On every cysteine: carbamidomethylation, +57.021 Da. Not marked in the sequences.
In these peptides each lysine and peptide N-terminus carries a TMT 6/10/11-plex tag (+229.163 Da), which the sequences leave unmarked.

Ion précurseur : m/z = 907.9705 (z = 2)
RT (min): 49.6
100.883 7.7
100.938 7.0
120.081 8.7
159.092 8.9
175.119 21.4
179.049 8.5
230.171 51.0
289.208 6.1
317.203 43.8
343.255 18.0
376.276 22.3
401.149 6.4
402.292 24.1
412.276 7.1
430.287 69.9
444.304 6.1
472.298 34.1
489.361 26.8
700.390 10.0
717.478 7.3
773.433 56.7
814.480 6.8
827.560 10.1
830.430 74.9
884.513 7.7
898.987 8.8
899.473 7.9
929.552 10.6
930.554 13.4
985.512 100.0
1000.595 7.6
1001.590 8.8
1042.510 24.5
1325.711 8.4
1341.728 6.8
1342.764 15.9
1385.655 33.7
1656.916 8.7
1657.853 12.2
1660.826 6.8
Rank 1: SLPGMDPDWLIGER
Certainty: 0.80
Assignments:
985.51	y8
830.43	b6
430.29	b2
773.43	y6
230.17	tag ion
317.20	b1
1385.66	y12
1042.51	b8
402.29	a2
175.12	y1
159.09	W immonium
412.28	b2-H2O
401.15	internal-PGMD
289.21	a1

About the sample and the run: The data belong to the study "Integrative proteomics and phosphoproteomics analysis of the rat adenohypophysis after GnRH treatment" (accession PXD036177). Derived from Rattus norvegicus. Conditions of this sample: material: adenohypophysis; multiplexed conditions: negative control and GnRH (gonadorelin) treated. The enzyme used for digestion was trypsin. Peptides were fragmented with HCD and the spectra were recorded on Q Exactive HF.